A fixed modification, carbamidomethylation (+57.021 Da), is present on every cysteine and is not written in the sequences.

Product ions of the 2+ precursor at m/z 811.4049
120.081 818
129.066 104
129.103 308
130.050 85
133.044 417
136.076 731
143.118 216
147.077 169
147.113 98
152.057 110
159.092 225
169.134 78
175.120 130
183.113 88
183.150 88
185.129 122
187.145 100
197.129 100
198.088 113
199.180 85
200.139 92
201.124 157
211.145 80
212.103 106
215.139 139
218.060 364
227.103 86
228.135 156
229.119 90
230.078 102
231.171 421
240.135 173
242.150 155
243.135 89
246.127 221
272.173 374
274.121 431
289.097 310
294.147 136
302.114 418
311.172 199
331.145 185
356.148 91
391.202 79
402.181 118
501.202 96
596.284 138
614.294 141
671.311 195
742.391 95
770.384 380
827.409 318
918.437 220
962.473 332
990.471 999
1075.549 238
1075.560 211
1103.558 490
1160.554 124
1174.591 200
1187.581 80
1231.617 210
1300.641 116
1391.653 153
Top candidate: FEHSLGVGYLAGCLV [0.99]
Modified residues: only the fixed ones
Protein: Deoxynucleoside triphosphate triphosphohydrolase SAMHD1 (Samhd1, Q60710)
Observed mass: 1620.795 Da
Cleavage: one end was not made by the enzyme
Order not fixed by the main ion series: F1-L5, L14-V15
Fragment annotation: 990.471 -> b9, 120.081 -> imm(F), 136.076 -> imm(Y), 1103.558 -> b10, 231.171 -> y2, 133.044 -> imm(C(cam)), 770.384 -> b7, 962.473 -> a9, 827.409 -> b8, 289.097 -> internal AGC, 1075.560 -> a10, 1231.617 -> b12, 1174.591 -> b11, 671.311 -> b6, 331.145 -> internal GCL, 242.150 -> internal LAG, 1391.653 -> b13, 614.294 -> b5, 596.284 -> b5-H2O, 402.181 -> internal LAGC, 742.391 -> a7, 391.202 -> y3

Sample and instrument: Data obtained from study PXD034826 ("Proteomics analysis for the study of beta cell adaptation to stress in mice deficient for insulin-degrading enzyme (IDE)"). The sample was sourced from Mus musculus. The study asks how deficiency of insulin-degrading enzyme (IDE) affects protein homeostasis and the unfolded protein response in pancreatic beta cells. Islets from three IDE knockout and three wild-type non-obese diabetic (NOD) mice were compared by label-free proteomics, each sample injected three times. The sample: strain: NOD; material: pancreatic islets. For digestion, trypsin was used. Instrument for these spectra: timsTOF. Where isotope peaks gave a fragment's charge, it was converted to its singly charged m/z.